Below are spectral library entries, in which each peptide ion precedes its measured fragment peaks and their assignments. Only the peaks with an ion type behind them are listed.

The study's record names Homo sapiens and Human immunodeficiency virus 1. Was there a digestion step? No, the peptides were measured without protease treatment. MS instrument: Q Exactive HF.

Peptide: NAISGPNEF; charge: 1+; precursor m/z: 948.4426
mz[186.0874]=44(b2)  mz[212.1027]=132(int(PN))  mz[244.0929]=31(int(NE))  mz[269.1242]=46(int(GPN))  mz[299.1712]=126(b3)  mz[341.1452]=153(int(PNE))  mz[356.1559]=97(int(SGPN))  mz[386.2029]=40(b4)  mz[398.1666]=238(int(GPNE))  mz[425.2137]=42(b5-H2O)
mz[426.1978]=24(b5-NH3)  mz[443.2241]=28(b5)  mz[488.2139]=76(y4-H2O)  mz[489.1977]=97(y4-NH3)  mz[506.2243]=767(y4)  mz[545.2352]=52(y5-H2O)  mz[546.2192]=100(y5-NH3)  mz[563.2455]=699(y5)  mz[632.2667]=92(y6-H2O)  mz[633.2502]=117(y6-NH3)
mz[636.3101]=36(b7-H2O)  mz[637.2933]=73(b7-NH3)  mz[650.2771]=1000(y6)  mz[654.3197]=91(b7)  mz[745.3505]=44(y7-H2O)  mz[763.3609]=276(y7)  mz[765.3513]=68(b8-H2O)  mz[766.3353]=137(b8-NH3)  mz[783.3616]=249(b8)  mz[834.3978]=30(y8)
mz[930.4291]=113(precursor-H2O)  mz[931.4120]=56(precursor-NH3)
Certainty: confident

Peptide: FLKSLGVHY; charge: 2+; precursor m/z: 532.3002
mz[84.0806]=334(imm K-NH3)  mz[86.0962]=510(imm L/I)  mz[110.0710]=733(imm H)  mz[120.0807]=720(imm F)  mz[136.0754]=457(imm Y)  mz[173.1283]=37(int(SL-CO))  mz[182.0808]=659(y1)  mz[201.1231]=35(int(SL))  mz[233.1643]=913(a2)  mz[242.1857]=83(int(LK))
mz[261.1591]=147(b2)  mz[294.1552]=33(int(GVH))  mz[301.1290]=68(y2-H2O)  mz[319.1392]=526(y2)  mz[357.2122]=43(int(SLGV))  mz[393.2178]=32(y7-H2O++)  mz[475.2291]=123(y4)  mz[476.2857]=50(b4)  mz[588.3129]=106(y5)  mz[657.3339]=52(y6-H2O)
mz[675.3445]=481(y6)  mz[745.4584]=202(b7)  mz[785.4283]=43(y7-H2O)  mz[786.4091]=122(y7-NH3)  mz[803.4388]=1000(y7)  mz[854.5229]=157(a8)  mz[882.5212]=216(b8)  mz[898.5111]=40(y8-H2O)  mz[916.5222]=200(y8)  mz[1063.5911]=508(precursor)
Certainty: confident